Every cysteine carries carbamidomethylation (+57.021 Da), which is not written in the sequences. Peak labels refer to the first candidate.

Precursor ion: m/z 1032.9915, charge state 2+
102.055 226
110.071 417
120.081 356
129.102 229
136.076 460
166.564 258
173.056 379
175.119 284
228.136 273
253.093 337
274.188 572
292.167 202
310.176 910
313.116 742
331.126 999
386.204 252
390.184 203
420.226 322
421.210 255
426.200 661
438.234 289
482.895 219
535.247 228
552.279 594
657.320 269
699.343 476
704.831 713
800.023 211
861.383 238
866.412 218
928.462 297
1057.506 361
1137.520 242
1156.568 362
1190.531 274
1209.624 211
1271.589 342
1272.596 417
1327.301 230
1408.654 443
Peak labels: y2 +YK = 310.176 | y3 +Q = 438.234 | y4 +N = 552.279 | y5 +F = 699.343 | y7 +TQ = 928.462 | y8 +E = 1057.506 | y9 +V = 1156.568 | y10 +D = 1271.589 | y11 +H = 1408.654 | y11 2+ = 704.831 | b1 +[Carbamyl]-E = 173.056 | b3 +GT = 331.126 | b6 +INV = 657.320 | b10 = 1137.520 | y1-H2O = 129.102 | y2-H2O = 292.167 | y3-H2O = 420.226 | y3-NH3 = 421.210 | y4-NH3 = 535.247 | b3-H2O = 313.116 | b4-H2O = 426.200 | internal IN = 228.136 | internal HD = 253.093 | internal GTIN = 386.204 | immonium E = 102.055 | immonium H = 110.071 | immonium F = 120.081 | immonium Y = 136.076 | y10 isotope = 1272.596
Sequence: [Carbamyl]-EGTINVHDVETQFNQYK 99%
Elemental formula: C89H133N25O32
Monoisotopic mass: 2063.9548 Da
From protein: Mucin-1 (MUC1, P15941)
Protein positions: 1109-1125

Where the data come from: The sample analysed here came from Homo sapiens. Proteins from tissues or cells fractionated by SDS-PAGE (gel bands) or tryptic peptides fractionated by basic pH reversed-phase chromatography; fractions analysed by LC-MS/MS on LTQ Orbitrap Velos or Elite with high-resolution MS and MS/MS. Conditions of this sample: clinical group: histologically normal; time: adult; material: kidney; extract: basic reversed-phase peptide fractionation; method: basic reversed-phase fractionation, LTQ Orbitrap Velos; fraction: 03. Digestion of the proteins employed trypsin. Fragmentation was carried out by HCD.